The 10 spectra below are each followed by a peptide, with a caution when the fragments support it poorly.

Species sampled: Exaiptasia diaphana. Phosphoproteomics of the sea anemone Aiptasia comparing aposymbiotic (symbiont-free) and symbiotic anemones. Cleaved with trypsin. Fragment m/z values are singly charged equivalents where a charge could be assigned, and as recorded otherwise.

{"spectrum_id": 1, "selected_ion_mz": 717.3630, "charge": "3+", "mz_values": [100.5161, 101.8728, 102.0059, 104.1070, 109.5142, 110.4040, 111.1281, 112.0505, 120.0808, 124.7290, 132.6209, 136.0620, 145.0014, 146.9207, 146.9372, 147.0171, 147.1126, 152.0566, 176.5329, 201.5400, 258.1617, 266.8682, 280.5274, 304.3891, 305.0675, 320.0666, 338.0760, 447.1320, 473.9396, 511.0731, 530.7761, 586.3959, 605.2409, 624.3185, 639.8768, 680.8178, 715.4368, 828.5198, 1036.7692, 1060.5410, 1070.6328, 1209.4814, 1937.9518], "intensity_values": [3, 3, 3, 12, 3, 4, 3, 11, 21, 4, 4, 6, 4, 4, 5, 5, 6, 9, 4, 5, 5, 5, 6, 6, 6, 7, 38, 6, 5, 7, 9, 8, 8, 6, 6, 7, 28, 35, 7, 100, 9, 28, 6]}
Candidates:
  S[Phospho]ESGRPLSDAEILEQVIVK 0.65
  SESGRPLS[Phospho]DAEILEQVIVK 0.15
  SES[Phospho]GRPLSDAEILEQVIVK 0.10
Positional isomers that this scan does not fully resolve.
What each peak is for the first candidate: y1 147.11, y5 586.40, b11++ 605.24, y6 715.44, y7 828.52, y9 1070.63, b11 1209.48

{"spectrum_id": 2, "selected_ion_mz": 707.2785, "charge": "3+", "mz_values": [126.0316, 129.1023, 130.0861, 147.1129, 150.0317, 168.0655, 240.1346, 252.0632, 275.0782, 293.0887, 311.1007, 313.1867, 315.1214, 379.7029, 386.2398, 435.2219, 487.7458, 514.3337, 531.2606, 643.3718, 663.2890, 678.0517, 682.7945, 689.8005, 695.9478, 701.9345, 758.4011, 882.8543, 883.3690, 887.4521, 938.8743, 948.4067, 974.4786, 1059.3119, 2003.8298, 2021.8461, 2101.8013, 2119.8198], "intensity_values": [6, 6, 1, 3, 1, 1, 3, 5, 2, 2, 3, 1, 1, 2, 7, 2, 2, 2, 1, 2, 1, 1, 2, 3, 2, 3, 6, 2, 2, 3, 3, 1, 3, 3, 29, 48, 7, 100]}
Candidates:
  KES[Phospho]SDDSDDSSEDEKPAAK 0.55
  KESS[Phospho]DDSDDSSEDEKPAAK 0.40
Positional isomers that this scan does not fully resolve.
Organism: Exaiptasia diaphana
What each peak is for the first candidate: y1-H2O 129.10, y1-NH3 130.09, y1 147.11, b2-H2O 240.13, y6-H2O++ 313.19, y7++ 379.70, y4 386.24, y8-H2O++ 435.22, y9++ 487.75, y5 514.33, y10++ 531.26, y6 643.37, y13++ 689.80, y7 758.40, y17-H3PO4++ 882.85, y8 887.45, y9 974.48, b9 1059.31, prec 2119.82

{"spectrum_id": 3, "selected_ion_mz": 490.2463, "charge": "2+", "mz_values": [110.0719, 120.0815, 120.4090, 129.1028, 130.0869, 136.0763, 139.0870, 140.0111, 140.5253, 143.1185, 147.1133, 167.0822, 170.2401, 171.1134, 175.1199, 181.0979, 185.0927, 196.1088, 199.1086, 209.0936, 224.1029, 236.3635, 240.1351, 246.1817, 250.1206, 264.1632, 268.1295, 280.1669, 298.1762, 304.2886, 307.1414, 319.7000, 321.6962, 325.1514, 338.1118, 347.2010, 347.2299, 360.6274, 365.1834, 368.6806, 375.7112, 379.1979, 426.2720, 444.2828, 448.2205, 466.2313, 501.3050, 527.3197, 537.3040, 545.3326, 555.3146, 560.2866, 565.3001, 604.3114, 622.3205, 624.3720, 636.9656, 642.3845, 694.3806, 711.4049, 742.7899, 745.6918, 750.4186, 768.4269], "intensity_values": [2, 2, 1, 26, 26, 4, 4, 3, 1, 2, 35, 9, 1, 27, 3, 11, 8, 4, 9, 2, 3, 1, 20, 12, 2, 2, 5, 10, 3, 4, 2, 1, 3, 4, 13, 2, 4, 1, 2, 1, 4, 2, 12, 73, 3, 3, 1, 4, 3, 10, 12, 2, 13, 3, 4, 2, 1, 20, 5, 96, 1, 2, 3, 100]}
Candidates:
  LGS[Phospho]PTPTVK 0.99
Modifications: phosphorylation on S3
Calculated mass: 978.4787 Da
Share of listed intensity explained: 79%
What each peak is: y1-H2O 129.10, y1-NH3 130.09, a2 143.12, y1 147.11, b2 171.11, int PT-H2O 181.10, int PT 199.11, b3-H3PO4 240.14, y2 246.18, y5-H2O++ 264.16, int PTV-H2O 280.17, int PTV 298.18, y6++ 321.70, b3 338.11, y3 347.23, y4-H2O 426.27, y4 444.28, y5-H2O 527.32, y5 545.33, y6-H2O 624.37, y6 642.38, y7-H3PO4 711.40, y8-H3PO4 768.43

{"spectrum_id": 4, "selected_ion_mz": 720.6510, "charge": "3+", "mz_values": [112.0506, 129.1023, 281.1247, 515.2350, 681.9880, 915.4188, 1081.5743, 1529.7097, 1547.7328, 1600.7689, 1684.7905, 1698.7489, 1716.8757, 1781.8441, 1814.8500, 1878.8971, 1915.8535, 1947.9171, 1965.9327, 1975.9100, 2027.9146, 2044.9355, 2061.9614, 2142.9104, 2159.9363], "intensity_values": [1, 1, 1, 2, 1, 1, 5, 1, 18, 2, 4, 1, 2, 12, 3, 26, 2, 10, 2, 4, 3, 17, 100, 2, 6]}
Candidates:
  NS[Phospho]PPHPSGNWQGRPNYGSK 0.90
Modifications: phosphorylation on S2
Calculated mass: 2158.9334 Da
Share of listed intensity explained: 38%
Organism: Exaiptasia diaphana
What each peak is: y1-H2O 129.10, b3-H3PO4 281.12, b5-H3PO4 515.24, y14-H2O 1529.71, y14 1547.73, y15 1684.79, y16 1781.84, y17 1878.90, b18-H3PO4 1915.85, y18-H3PO4 1947.92, y18-H2O 2027.91, prec 2159.94

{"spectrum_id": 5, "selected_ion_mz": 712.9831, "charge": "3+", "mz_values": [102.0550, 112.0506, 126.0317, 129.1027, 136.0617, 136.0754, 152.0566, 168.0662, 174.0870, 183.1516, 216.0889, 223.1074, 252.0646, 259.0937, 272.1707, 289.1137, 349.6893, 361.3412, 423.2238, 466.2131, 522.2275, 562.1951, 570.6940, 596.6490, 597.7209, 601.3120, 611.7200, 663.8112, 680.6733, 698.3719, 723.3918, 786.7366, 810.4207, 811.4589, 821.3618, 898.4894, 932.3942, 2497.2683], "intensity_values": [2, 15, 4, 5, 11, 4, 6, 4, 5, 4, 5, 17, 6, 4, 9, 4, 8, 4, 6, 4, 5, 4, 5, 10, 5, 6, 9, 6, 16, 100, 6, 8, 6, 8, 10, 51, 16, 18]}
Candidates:
  QKNS[Phospho]DEEDNVSLPPIDEK 0.90
Modifications: phosphorylation on S4
Calculated mass: 2135.9260 Da
Share of listed intensity explained: 49%
Organism: Exaiptasia diaphana
What each peak is: imm E 102.06, y1-H2O 129.10, int EE 259.09, y6++ 349.69, int PPID 423.22, b9++ 570.69, y5 601.31, b10-NH3++ 611.72, y6 698.37, y7 811.46, y8 898.49

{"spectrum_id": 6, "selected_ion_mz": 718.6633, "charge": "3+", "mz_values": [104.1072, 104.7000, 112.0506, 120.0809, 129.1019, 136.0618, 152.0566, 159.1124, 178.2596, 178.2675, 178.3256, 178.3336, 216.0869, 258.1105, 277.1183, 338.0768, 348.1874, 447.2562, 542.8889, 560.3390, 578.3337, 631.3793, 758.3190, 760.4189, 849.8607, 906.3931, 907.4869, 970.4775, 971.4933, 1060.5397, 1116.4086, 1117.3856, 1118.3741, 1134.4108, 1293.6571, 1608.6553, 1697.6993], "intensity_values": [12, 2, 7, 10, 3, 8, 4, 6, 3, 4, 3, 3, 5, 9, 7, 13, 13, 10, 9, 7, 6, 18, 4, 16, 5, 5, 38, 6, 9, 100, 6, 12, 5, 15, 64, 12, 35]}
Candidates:
  QLSHS[Phospho]QDEEIFEAIVSNK 0.50
  QLS[Phospho]HSQDEEIFEAIVSNK 0.40
Positional isomers that this scan does not fully resolve.
Organism: Exaiptasia diaphana
What each peak is for the first candidate: imm F 120.08, y1-H2O 129.10, y3 348.19, y4 447.26, y5 560.34, y6 631.38, y7 760.42, y8 907.49, b9-H2O 1116.41, b9-NH3 1117.39, b9 1134.41

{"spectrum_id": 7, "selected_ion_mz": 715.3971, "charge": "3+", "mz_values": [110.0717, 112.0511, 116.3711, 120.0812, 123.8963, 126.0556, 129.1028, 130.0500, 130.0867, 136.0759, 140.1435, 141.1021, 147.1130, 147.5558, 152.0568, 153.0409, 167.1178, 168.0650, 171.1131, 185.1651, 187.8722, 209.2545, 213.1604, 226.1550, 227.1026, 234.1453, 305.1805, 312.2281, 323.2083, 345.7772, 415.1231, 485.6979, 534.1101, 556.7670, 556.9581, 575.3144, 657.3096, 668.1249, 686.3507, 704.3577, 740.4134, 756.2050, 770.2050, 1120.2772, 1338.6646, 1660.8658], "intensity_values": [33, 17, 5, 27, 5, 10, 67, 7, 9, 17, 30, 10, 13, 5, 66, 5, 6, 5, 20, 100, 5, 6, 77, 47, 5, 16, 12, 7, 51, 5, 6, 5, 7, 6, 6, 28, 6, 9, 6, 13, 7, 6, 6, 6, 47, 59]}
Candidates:
  LVVATPPKPFYNIEGNVASK 0.90
Modifications: none
Calculated mass: 2143.1677 Da
Share of listed intensity explained: 68%
Organism: Exaiptasia diaphana
What each peak is: imm F 120.08, y1-H2O 129.10, y1-NH3 130.09, imm Y 136.08, y1 147.11, int VA 171.11, a2 185.17, b2 213.16, int PK 226.16, y2 234.15, y3 305.18, b3 312.23, int PPK 323.21, y6 575.31, y7-H2O 686.35, y7 704.36, y12 1338.66, y15 1660.87

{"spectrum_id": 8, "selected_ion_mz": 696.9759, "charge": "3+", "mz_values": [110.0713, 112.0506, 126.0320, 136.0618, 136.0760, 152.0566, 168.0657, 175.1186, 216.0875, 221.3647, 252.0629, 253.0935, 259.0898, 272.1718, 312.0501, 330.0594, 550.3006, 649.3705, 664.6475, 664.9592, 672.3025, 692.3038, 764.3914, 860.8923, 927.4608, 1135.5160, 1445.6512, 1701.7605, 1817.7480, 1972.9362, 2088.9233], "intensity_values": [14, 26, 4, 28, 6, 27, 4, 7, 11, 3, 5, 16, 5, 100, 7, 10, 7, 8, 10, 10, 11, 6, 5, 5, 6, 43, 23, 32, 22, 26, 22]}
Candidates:
  HDLALVDYQTS[Phospho]NQHDPR 0.45
  HDLALVDYQT[Phospho]SNQHDPR 0.35
  HDLALVDY[Phospho]QTSNQHDPR 0.10
Positional isomers that this scan does not fully resolve.
Organism: Exaiptasia diaphana
What each peak is for the first candidate: imm H 110.07, imm Y 136.08, y1 175.12, b2 253.09, y2 272.17, b5 550.30, b6 649.37, b7 764.39, b8 927.46, b15 1817.75, prec 2088.92

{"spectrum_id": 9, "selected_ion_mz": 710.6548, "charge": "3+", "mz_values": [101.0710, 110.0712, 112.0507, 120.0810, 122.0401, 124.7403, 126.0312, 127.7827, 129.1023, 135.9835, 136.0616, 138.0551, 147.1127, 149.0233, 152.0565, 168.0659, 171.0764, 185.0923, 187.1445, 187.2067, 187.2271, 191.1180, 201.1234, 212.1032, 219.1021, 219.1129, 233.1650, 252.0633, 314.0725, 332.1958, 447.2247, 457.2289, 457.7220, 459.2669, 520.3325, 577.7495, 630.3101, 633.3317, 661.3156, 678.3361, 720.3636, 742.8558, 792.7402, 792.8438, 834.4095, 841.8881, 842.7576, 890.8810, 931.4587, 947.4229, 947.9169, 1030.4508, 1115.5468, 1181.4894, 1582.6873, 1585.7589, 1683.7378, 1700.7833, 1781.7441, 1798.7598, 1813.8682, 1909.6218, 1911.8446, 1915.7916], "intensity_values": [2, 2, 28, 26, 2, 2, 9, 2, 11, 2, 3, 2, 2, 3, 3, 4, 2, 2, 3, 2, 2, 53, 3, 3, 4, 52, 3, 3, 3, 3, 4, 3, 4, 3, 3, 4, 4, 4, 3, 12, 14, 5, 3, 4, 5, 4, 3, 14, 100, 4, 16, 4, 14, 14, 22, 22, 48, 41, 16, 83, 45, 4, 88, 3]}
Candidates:
  AFIDTGKDS[Phospho]PSPNSSSNLGR 0.98
Modifications: phosphorylation on S9
Calculated mass: 2128.9426 Da
Share of listed intensity explained: 82%
What each peak is: imm F 120.08, int PS 185.09, a2 191.12, int PN 212.10, b2 219.11, b3 332.20, b4 447.22, y9-H2O++ 457.23, y9-NH3++ 457.72, y4 459.27, y6 633.33, y7 720.36, y15-H3PO4++ 742.86, y8 834.41, y17-H2O++ 890.88, y9 931.46, y18-H2O++ 947.42, y18-NH3++ 947.92, y11 1115.55, b11-H2O 1181.49, y15 1582.69, y16-H3PO4 1585.76, y16 1683.74, y17-H3PO4 1700.78, y17-NH3 1781.74, y17 1798.76, y18-H3PO4 1813.87, y18 1911.84

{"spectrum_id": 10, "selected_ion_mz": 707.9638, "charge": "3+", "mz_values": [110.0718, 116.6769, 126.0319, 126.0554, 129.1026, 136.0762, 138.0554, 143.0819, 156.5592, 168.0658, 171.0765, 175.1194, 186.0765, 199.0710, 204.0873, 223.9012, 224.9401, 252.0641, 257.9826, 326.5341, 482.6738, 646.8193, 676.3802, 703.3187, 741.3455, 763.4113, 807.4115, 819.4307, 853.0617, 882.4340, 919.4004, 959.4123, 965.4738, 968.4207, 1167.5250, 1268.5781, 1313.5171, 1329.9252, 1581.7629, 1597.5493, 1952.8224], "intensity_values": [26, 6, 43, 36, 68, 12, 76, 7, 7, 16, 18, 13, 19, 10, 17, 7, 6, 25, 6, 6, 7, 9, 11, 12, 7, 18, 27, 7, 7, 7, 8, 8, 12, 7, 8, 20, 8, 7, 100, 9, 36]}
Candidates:
  VSEAS[Phospho]YHTSDSDSPEKFR 0.70
  VS[Phospho]EASYHTSDSDSPEKFR 0.15
Positional isomers that this scan does not fully resolve.
Organism: Exaiptasia diaphana
What each peak is for the first candidate: imm H 110.07, imm Y 136.08, y1 175.12, y5 676.38, y12++ 703.32, y6 763.41, y16-H3PO4++ 919.40, y8 965.47, y10 1167.53, y11 1268.58